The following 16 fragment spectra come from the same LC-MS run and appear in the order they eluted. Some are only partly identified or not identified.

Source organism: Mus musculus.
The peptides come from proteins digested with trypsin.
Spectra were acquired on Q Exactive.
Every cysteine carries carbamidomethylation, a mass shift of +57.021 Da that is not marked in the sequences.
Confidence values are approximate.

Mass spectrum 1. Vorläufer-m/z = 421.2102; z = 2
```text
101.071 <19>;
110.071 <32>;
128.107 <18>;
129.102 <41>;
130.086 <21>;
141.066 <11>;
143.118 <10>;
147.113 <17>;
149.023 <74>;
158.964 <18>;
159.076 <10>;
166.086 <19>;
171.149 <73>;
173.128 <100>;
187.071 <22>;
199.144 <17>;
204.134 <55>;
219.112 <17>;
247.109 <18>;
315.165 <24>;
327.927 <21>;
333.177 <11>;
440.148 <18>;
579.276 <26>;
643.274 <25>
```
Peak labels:
147.11 → y1 +K
204.13 → y2 +G
333.18 → y3 +E
643.27 → y5 +M[+15.9949]Y
199.14 → b2 +VV
129.10 → y1-H2O
130.09 → y1-NH3
315.17 → y3-H2O
579.28 → y5-CH4SO
171.15 → a2
440.15 → M[+15.9949]YE internal
Best hit: VVM[+15.9949]YEGK (fairly high)
Protein's organism: Mus musculus; Stretches of unproven order: M3-Y4

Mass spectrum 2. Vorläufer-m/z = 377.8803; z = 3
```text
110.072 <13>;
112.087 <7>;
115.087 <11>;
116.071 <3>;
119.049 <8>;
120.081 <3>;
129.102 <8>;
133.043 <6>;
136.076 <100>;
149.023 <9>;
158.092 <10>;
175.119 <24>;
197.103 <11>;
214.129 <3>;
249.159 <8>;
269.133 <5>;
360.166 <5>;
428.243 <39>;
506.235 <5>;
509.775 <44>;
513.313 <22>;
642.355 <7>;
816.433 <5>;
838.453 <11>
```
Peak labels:
175.12 → y1 +R
513.31 → y4 +PQL
642.36 → y5 +E
428.24 → y7++ +GR
509.78 → y8++ +Y
158.09 → y1-NH3
838.45 → y7-NH3
249.16 → a2
214.13 → GR internal
506.24 → YGRE internal
112.09 → imm R-NH3
136.08 → imm Y
Best hit: LYGREPQLR (fairly high)
Protein's organism: Mus musculus; Stretches of unproven order: G3-R4, P6-L8

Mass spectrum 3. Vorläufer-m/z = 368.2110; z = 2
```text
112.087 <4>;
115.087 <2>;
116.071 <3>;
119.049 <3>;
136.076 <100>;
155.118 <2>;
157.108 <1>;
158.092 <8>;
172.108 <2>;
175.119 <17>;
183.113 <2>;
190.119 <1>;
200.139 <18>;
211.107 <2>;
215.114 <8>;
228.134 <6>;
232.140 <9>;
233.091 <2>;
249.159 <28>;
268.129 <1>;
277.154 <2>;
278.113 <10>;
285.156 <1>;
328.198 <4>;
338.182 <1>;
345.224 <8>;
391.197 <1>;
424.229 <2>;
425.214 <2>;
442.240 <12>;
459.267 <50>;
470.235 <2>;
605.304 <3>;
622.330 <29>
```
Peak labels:
175.12 → y1 +R
232.14 → y2 +G
459.27 → y5 +AVG
622.33 → y6 +Y
277.15 → b2 +LY
157.11 → y1-H2O
158.09 → y1-NH3
215.11 → y2-NH3
442.24 → y5-NH3
605.30 → y6-NH3
249.16 → a2
228.13 → AVG internal
285.16 → AVGG internal
391.20 → YAVG internal
112.09 → imm R-NH3
136.08 → imm Y
Best hit: LYAVGGR (low)

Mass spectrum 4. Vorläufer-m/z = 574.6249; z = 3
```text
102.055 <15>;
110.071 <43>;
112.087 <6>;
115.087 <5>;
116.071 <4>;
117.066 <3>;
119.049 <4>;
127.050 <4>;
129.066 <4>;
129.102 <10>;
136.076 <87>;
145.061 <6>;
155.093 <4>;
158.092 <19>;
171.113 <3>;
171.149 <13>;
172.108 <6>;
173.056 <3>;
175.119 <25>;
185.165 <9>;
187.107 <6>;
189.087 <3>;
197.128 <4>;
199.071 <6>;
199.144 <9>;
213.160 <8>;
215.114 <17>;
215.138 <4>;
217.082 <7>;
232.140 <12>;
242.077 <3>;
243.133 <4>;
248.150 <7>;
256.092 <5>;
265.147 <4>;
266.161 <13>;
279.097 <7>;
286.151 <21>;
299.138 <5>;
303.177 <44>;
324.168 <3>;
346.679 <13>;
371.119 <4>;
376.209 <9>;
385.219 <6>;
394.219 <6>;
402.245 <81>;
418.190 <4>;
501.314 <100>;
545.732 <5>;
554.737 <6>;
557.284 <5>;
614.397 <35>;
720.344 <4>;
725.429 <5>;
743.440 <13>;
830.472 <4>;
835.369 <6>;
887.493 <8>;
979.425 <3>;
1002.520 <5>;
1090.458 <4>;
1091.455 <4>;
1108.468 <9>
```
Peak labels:
175.12 → y1 +R
232.14 → y2 +G
303.18 → y3 +A
402.25 → y4 +V
501.31 → y5 +V
614.40 → y6 +I
743.44 → y7 +E
830.47 → y8 +S
887.49 → y9 +G
1002.52 → y10 +D
266.16 → b2 +HK
394.22 → b3 +Q
557.28 → b4 +Y
720.34 → b5 +Y
835.37 → b6 +D
418.19 → b6++
979.43 → b8 +GS
1108.47 → b9 +E
554.74 → b9++
158.09 → y1-NH3
215.11 → y2-NH3
286.15 → y3-NH3
385.22 → y4-NH3
725.43 → y7-H2O
248.15 → b2-H2O
376.21 → b3-H2O
1090.46 → b9-H2O
545.73 → b9-H2O++
117.07 → GS-CO internal
127.05 → GS-H2O internal
129.07 → AG internal
145.06 → GS internal
171.11 → VA internal
171.15 → VV-CO internal
173.06 → DG internal
185.17 → IV-CO internal
189.09 → SE-CO internal
199.07 → SE-H2O internal
199.14 → VV internal
213.16 → IV internal
215.14 → EI-CO internal
217.08 → SE internal
243.13 → EI internal
279.10 → YD internal
102.06 → imm E
110.07 → imm H
112.09 → imm R-NH3
136.08 → imm Y
1091.46 → b9-H2O isotope
Best hit: HKQYYDGSEIVVAGR (high)
Protein's organism: Mus musculus; Stretches of unproven order: H1-K2

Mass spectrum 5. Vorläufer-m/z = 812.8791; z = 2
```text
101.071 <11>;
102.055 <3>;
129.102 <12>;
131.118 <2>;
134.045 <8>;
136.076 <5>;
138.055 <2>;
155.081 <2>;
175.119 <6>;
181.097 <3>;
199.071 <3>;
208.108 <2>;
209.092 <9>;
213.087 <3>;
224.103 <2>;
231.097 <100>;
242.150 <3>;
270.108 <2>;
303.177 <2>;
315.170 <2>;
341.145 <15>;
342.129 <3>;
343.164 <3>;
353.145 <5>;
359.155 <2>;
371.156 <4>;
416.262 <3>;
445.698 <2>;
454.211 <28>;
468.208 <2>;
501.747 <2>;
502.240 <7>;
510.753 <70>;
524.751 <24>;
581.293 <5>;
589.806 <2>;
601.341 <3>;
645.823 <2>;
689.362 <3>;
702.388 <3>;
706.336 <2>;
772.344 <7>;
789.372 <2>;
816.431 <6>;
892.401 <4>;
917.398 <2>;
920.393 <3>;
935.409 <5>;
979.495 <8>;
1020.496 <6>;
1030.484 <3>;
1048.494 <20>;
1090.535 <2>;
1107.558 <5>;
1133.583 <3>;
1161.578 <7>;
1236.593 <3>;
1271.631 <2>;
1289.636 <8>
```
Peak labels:
175.12 → y1 +R
303.18 → y2 +Q
416.26 → y3 +L
601.34 → y5 +NA
702.39 → y6 +T
816.43 → y7 +N
979.50 → y8 +Y
1107.56 → y9 +Q
1236.59 → y10 +E
1090.54 → y9-NH3
199.07 → b2-H2O
270.11 → b3-H2O
371.16 → b4-H2O
102.06 → a1
101.07 → imm Q
136.08 → imm Y
Best hit: ESATEQYNTNALQR (fairly high)
Stretches of unproven order: E1-T4, N10-A11

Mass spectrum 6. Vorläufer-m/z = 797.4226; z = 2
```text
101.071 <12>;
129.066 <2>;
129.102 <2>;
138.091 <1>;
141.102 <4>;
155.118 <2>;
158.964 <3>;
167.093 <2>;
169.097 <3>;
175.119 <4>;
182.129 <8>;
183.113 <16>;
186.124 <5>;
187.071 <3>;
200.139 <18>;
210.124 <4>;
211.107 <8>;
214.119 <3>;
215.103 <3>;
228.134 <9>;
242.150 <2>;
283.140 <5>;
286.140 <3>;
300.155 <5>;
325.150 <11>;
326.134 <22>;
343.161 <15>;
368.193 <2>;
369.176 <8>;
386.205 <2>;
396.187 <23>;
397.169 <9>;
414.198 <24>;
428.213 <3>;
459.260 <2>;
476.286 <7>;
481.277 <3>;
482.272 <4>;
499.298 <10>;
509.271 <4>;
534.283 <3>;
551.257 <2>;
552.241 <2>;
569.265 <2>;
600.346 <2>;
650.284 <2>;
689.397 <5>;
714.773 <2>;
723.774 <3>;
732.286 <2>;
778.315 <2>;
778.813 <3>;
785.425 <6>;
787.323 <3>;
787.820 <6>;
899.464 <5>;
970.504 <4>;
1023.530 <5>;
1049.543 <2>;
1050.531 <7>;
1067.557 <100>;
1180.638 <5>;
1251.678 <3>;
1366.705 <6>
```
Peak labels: no assignments
Best hit: unassigned

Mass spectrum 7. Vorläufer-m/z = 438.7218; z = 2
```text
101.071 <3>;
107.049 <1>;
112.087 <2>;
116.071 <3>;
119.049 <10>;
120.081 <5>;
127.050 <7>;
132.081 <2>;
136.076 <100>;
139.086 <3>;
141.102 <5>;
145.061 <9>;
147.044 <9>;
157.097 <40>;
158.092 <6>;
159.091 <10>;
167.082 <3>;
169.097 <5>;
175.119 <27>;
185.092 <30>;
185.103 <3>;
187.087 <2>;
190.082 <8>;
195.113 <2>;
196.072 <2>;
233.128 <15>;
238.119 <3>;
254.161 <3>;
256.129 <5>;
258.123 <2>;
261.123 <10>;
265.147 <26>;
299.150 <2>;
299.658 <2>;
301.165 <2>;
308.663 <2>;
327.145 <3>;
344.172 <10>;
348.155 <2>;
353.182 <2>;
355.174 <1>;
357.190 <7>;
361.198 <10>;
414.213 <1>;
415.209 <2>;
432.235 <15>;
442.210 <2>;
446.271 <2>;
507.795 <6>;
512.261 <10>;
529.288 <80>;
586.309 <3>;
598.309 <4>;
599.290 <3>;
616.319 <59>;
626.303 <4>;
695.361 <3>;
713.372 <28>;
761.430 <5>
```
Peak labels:
175.12 → y1 +R
361.20 → y2 +W
432.24 → y3 +A
529.29 → y4 +P
265.15 → y4++
616.32 → y5 +S
308.66 → y5++
713.37 → y6 +P
357.19 → y6++
261.12 → b2 +YP
348.16 → b3 +S
158.09 → y1-NH3
344.17 → y2-NH3
415.21 → y3-NH3
512.26 → y4-NH3
598.31 → y5-H2O
599.29 → y5-NH3
299.66 → y5-H2O++
695.36 → y6-H2O
233.13 → a2
141.10 → PA-CO internal
157.10 → PS-CO internal
167.08 → PS-H2O internal
169.10 → PA internal
185.09 → PS internal
238.12 → SPA-H2O internal
256.13 → SPA internal
258.12 → AW internal
353.18 → PSPA internal
355.17 → PAW internal
442.21 → SPAW internal
112.09 → imm R-NH3
136.08 → imm Y
159.09 → imm W
Best hit: YPSPAWR (high)
Stretches of unproven order: none

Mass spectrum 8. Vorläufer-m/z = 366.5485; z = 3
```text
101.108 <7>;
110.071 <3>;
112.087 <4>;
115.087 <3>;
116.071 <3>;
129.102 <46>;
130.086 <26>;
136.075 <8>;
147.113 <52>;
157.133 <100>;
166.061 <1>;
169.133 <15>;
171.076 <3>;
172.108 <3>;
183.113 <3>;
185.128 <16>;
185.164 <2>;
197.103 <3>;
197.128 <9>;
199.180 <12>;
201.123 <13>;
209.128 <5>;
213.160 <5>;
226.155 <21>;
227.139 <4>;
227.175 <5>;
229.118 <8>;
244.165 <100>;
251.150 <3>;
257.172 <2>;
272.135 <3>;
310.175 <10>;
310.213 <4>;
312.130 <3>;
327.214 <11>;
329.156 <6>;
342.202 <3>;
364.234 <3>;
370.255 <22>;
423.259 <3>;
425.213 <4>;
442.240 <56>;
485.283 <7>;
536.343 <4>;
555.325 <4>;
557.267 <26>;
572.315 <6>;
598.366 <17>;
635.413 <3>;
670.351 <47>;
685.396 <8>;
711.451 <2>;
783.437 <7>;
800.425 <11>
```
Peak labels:
147.11 → y1 +K
244.17 → y2 +P
572.32 → y5 +GRD
685.40 → y6 +I
800.43 → y7 +D
185.13 → b2 +AL
129.10 → y1-H2O
130.09 → y1-NH3
226.16 → y2-H2O
227.14 → y2-NH3
157.13 → a2
199.18 → LL-CO internal
201.12 → LD-CO internal
227.18 → LL internal
229.12 → LD internal
272.14 → RD internal
327.21 → IGR internal
329.16 → GRD internal
342.20 → LLD internal
442.24 → DIGR internal
101.11 → imm K
112.09 → imm R-NH3
Best hit: ALLDIGRDPK (fairly high)
Stretches of unproven order: A1-L2, G6-D8

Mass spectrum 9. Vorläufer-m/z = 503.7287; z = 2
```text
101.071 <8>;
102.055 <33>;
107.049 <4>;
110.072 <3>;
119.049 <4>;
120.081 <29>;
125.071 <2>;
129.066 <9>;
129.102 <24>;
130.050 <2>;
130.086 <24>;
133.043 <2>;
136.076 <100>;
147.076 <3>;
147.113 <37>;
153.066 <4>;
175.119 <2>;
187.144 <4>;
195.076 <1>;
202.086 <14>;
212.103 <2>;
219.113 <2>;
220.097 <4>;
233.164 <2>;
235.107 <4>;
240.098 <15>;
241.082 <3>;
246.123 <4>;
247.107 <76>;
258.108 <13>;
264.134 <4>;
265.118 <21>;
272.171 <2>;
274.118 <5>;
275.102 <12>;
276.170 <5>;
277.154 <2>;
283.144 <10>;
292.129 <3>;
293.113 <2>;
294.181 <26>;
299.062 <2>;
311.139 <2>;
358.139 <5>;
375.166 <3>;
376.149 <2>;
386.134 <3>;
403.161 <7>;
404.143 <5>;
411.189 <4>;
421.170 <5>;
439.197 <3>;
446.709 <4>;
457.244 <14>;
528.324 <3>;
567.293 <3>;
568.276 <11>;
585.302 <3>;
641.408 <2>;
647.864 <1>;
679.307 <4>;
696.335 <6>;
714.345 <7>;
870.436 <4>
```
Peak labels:
147.11 → y1 +K
294.18 → y2 +F
457.24 → y3 +Y
585.30 → y4 +Q
714.35 → y5 +E
293.11 → b2 +EY
129.10 → y1-H2O
130.09 → y1-NH3
276.17 → y2-H2O
277.15 → y2-NH3
567.29 → y4-H2O
568.28 → y4-NH3
696.34 → y5-H2O
275.10 → b2-H2O
404.14 → b3-H2O
102.06 → a1
265.12 → a2
240.10 → EQ-H2O internal
258.11 → EQ internal
264.13 → QY-CO internal
283.14 → YF-CO internal
292.13 → QY internal
311.14 → YF internal
403.16 → YEQ-H2O internal
421.17 → YEQ internal
439.20 → QYF internal
101.07 → imm Q
120.08 → imm F
136.08 → imm Y
Best hit: EYEQYFK (fairly high)
Protein's organism: Mus musculus; Stretches of unproven order: E1-Y2

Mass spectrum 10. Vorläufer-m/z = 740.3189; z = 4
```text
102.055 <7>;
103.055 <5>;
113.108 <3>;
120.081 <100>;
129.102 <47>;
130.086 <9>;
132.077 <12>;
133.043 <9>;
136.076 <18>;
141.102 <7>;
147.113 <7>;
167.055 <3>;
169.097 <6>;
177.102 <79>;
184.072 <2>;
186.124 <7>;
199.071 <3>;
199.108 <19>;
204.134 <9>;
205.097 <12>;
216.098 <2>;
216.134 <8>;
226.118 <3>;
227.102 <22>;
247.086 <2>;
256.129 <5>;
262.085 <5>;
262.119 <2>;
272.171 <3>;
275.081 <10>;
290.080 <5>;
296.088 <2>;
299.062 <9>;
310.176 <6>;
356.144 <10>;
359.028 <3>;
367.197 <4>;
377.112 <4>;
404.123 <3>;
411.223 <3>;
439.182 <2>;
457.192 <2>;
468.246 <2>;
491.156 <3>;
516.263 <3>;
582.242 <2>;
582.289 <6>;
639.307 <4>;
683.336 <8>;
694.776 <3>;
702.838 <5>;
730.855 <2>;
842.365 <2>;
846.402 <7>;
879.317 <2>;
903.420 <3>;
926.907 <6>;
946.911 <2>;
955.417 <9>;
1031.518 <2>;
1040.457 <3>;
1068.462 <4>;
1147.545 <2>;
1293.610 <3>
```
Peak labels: no assignments
Best hit: no peptide assigned

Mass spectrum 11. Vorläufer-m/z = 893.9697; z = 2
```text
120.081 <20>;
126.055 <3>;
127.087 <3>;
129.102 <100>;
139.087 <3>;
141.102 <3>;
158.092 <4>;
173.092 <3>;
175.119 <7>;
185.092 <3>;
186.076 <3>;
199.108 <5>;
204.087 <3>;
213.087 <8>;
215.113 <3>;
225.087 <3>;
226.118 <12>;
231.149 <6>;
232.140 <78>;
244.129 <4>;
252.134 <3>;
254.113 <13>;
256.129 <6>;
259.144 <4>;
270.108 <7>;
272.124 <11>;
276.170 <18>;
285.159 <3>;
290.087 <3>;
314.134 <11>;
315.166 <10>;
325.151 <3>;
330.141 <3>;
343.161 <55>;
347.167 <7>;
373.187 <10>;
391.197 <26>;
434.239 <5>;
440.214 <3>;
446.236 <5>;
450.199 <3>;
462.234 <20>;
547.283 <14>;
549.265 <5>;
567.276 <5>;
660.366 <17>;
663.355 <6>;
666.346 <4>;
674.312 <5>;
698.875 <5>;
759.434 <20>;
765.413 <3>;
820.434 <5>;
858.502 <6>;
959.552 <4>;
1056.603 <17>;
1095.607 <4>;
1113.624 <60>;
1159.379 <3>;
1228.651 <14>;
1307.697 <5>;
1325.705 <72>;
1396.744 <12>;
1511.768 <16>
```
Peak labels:
175.12 → y1 +R
232.14 → y2 +G
347.17 → y3 +D
446.24 → y4 +V
547.28 → y5 +T
660.37 → y6 +L
759.43 → y7 +V
858.50 → y8 +V
959.55 → y9 +T
1056.60 → y10 +P
1113.62 → y11 +G
1228.65 → y12 +D
1325.71 → y13 +P
663.36 → y13++
1396.74 → y14 +A
698.88 → y14++
1511.77 → y15 +D
820.43 → y16++ +K
276.17 → b2 +FK
391.20 → b3 +D
462.23 → b4 +A
674.31 → b6 +PD
158.09 → y1-NH3
215.11 → y2-NH3
330.14 → y3-NH3
1095.61 → y11-H2O
1307.70 → y13-H2O
259.14 → b2-NH3
373.19 → b3-H2O
434.24 → a4
185.09 → PD-CO internal
199.11 → PT internal
213.09 → PD internal
244.13 → KD internal
256.13 → GPT internal
270.11 → PDG internal
272.12 → VDG internal
315.17 → KDA internal
567.28 → PDGPTV internal
120.08 → imm F
Best hit: FKDAPDGPTVVLTVDGR (high)
Protein's organism: Mus musculus; Stretches of unproven order: none

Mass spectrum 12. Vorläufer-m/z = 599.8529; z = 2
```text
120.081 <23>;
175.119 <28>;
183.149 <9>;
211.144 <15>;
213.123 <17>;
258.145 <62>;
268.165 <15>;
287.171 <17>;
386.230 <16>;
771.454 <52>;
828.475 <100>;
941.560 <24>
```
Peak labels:
175.12 → y1 +R
771.45 → y6
386.23 → y6++
828.48 → y7 +G
941.56 → y8 +L
258.15 → b2 +EK
Best hit: EKLGRNVNLR (medium)

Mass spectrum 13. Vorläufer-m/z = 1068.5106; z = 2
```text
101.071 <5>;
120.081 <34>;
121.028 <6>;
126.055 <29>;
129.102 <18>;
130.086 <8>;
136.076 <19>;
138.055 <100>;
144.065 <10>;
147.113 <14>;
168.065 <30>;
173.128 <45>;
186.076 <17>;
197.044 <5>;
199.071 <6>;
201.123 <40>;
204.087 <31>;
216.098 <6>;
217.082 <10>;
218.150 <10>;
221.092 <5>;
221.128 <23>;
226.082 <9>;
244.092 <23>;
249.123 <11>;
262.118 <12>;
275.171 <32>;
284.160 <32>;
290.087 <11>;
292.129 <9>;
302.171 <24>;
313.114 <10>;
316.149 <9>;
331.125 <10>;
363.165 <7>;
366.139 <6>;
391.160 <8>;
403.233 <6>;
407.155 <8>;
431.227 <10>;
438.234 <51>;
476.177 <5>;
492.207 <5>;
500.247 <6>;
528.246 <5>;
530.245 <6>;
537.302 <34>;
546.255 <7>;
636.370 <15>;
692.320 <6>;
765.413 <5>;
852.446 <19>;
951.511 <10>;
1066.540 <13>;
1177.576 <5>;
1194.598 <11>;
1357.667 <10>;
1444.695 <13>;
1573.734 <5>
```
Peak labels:
147.11 → y1 +K
218.15 → y2 +A
275.17 → y3 +G
438.23 → y4 +Y
537.30 → y5 +V
636.37 → y6 +V
765.41 → y7 +E
852.45 → y8 +S
951.51 → y9 +V
1066.54 → y10 +D
1194.60 → y11 +Q
1357.67 → y12 +Y
1444.70 → y13 +S
1573.73 → y14 +E
201.12 → b2 +SL
302.17 → b3 +T
692.32 → b6 +FNE
129.10 → y1-H2O
130.09 → y1-NH3
1177.58 → y11-NH3
284.16 → b3-H2O
431.23 → b4-H2O
546.26 → b5-NH3
173.13 → a2
199.07 → ES-H2O internal
216.10 → NE-CO internal
217.08 → ES internal
221.09 → YG internal
221.13 → TF-CO internal
226.08 → NE-H2O internal
244.09 → NE internal
249.12 → TF internal
262.12 → FN internal
292.13 → YQ internal
313.11 → NES-H2O internal
316.15 → VSE internal
331.13 → NES internal
363.17 → TFN internal
391.16 → FNE internal
407.16 → YQD internal
492.21 → TFNE internal
101.07 → imm Q
120.08 → imm F
136.08 → imm Y
Best hit: SLTFNESYQDVSEVVYGAK (high)
Protein's organism: Mus musculus; Stretches of unproven order: S1-L2, F4-N5

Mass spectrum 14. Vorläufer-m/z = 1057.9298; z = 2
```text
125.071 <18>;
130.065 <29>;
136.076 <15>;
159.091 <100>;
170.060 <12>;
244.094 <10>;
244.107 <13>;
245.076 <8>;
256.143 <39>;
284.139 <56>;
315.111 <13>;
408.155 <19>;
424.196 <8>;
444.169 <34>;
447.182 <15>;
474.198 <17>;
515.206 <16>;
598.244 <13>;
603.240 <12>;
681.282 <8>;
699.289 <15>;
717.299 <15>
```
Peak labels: no assignments
Best hit: not identified

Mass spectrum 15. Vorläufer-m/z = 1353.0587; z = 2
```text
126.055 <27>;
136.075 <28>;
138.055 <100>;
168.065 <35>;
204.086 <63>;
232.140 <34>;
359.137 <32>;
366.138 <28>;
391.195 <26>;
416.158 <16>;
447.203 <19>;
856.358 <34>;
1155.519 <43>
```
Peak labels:
232.14 → y2 +GR
856.36 → y7
1155.52 → y9 +LW
359.14 → b3 +CPT
416.16 → b4 +G
136.08 → imm Y
Best hit: CPTGYTGYFCDLDLWATCYEGR (low)

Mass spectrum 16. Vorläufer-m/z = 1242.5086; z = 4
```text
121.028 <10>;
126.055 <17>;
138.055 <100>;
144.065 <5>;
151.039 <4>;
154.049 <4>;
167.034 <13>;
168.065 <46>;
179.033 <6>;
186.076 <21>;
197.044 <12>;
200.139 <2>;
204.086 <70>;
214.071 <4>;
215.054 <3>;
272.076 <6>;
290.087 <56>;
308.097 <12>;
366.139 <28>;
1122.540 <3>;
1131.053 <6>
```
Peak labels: no assignments
Best hit: not identified